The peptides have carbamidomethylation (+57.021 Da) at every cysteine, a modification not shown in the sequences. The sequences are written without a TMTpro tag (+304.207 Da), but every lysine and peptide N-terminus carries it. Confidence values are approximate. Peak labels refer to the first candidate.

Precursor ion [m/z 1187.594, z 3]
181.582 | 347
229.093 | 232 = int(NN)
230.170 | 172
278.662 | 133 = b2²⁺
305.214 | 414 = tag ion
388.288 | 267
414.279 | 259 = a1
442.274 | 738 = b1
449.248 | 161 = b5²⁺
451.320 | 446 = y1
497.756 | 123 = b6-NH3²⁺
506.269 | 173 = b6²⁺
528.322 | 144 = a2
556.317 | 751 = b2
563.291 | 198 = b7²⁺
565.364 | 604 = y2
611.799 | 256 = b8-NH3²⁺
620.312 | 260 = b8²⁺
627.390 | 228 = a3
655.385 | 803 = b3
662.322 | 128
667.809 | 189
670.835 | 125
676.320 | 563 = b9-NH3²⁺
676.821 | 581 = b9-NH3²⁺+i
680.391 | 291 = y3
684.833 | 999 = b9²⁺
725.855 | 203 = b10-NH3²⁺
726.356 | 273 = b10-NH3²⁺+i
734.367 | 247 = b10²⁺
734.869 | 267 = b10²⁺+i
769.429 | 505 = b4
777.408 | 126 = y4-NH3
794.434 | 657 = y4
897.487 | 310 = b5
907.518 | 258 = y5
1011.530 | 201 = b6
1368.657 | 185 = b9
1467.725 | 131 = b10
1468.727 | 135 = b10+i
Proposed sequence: HNVNQNNNEVIVMNNQTEEQINDNK - 0.99
Modified residues: only the fixed ones; Formula: C134[13C]14H240N42[15N]4O53S; Calculated mass: 3559.7571 Da; Source protein: Metacaspase-2 (MCA2, Q8IL84); Position in protein: 793-817; Organism: Plasmodium falciparum; Precursor neutral mass: 3559.760 Da; Order not fixed by the main ion series: I11-Q20

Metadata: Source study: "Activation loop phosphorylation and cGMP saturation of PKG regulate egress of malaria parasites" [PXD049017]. The sample is from Plasmodium falciparum 3D7. Conditions of this sample: strain: 3D7; material: schizonts; treatment: compound 2 for 2 h then washout for 15 min; extract: phosphopeptides (SMOAC TiO2 and Fe-NTA), high pH reversed-phase fraction; tmt mix: PKG-GFP control, pkg T695A and pkg T695E lines (rapamycin treated), 3 biological x 2 technical replicates; fraction: 4. Protease: trypsin. Acquired on Orbitrap Eclipse with HCD.